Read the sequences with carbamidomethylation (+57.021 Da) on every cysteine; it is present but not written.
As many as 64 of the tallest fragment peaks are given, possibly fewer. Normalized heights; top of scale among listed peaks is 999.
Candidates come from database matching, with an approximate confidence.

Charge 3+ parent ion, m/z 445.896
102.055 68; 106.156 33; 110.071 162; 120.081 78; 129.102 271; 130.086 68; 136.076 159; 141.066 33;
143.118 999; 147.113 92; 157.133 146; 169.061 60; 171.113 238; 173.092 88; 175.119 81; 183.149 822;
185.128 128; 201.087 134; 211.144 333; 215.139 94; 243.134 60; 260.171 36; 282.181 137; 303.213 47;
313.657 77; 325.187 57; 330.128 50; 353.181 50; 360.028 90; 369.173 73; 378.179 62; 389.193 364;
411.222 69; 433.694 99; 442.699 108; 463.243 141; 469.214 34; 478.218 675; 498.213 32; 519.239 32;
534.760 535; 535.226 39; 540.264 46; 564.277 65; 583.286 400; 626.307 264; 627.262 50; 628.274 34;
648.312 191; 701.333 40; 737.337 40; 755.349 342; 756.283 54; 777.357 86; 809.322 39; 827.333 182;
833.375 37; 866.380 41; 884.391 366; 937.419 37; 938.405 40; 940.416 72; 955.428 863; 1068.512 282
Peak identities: y1 at 147.113; y2 at 303.213; y3 at 463.243; y4 at 626.307; y4++ at 313.657; y5 at 755.349; y5++ at 378.179; y6 at 884.391; y6++ at 442.699; y7 at 955.428; y7++ at 478.218; y8 at 1068.512; y8++ at 534.760; y9++ at 583.286; y9+++ at 389.193; b2 at 171.113; y1-H2O at 129.102; y1-NH3 at 130.086; y5-H2O at 737.337; y5-H2O++ at 369.173; y6-H2O at 866.380; y6-H2O++ at 433.694; y7-H2O at 937.419; y7-NH3 at 938.405; y7-H2O++ at 469.214; a2 at 143.118; int LA-CO at 157.133; int AE-CO at 173.092; int PL-CO at 183.149; int LA at 185.128; int AE at 201.087; int PL at 211.144; int PLA at 282.181; int AEE at 330.128; int PLAE at 411.222; int PLAEE at 540.264; imm(E) at 102.055; imm(Y) at 136.076
Candidate: AVPLAEEYCRK (very strong, 99%)
Mods: only the fixed ones
Formula: C58H94N16O18S
Backbone bonds with an ion: 9 of 10
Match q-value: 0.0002
Protein: Inactive ADP-ribosyltransferase ARH2 (ADPRHL1, Q8NDY3)
Observed mass: 1334.666 Da
Order not fixed by the main ion series: A1-V2

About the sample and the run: Organism(s): Homo sapiens. Sample conditions: material: right atrium biopsy; clinical group: mitral valve regurgitation; fraction: 6. Digestion of the proteins employed trypsin. The mass spectrometer used was Q Exactive, with HCD as the fragmentation method.